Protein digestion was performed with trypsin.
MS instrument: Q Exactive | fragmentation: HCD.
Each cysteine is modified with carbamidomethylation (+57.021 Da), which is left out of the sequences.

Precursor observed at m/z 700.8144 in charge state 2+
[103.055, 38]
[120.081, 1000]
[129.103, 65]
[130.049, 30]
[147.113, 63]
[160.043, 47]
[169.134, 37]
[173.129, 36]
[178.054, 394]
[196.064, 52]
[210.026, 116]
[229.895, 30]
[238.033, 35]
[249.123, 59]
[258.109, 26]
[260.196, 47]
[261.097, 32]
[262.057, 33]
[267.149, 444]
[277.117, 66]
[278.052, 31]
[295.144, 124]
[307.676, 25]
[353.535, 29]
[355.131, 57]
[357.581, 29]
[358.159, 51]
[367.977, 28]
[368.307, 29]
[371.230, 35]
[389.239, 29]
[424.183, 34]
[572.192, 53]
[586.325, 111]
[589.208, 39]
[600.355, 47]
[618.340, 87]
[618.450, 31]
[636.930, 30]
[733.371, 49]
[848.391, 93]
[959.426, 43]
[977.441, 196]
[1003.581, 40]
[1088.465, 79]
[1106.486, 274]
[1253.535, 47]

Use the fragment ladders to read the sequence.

The precursor sits at m/z 700.8144 with charge 2+, so the neutral mass is 1399.614 Da.

y ladder (C-terminus first), start = water + proton (19.018):
y1 147.113: +128.095 = K
y2 260.196: +113.083 = L/I
y3 389.239: +129.043 = E
y5 618.340: +229.101 = a gap that may be Q + T (this step gives no order)
y6 733.371: +115.031 = D
y7 848.391: +115.020 = D
y8 977.441: +129.050 = E
y9 1106.486: +129.045 = E
y10 1253.535: +147.049 = F
Gap between the last y ion and the whole peptide (MH+): 147.09 = F

The b-ion series, read from the N-terminus, with a start of 1.007 (one proton):
b2 295.144: +294.137 = perhaps F + F
b3 424.183: +129.039 = E

What the steps support is FFEEDD<gap 229.101>ELK; they leave the rest open. Any L could be I.

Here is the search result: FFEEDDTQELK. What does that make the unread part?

- TQ: calculated 229.106, observed 229.101
The peptide's calculated mass is 1399.614 Da.

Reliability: 99%
Explained peaks:
120.081	immonium F
267.149	a2
1106.486	y9
977.441	y8
295.144	b2
848.391	y7
618.340	y5
1088.465	y9-H2O
277.117	FE internal
129.103	y1-H2O
147.113	y1
249.123	FE-CO internal
733.371	y6
260.196	y2
1253.535	y10
959.426	y8-H2O
371.230	y3-H2O
424.183	b3
389.239	y3
258.109	QE internal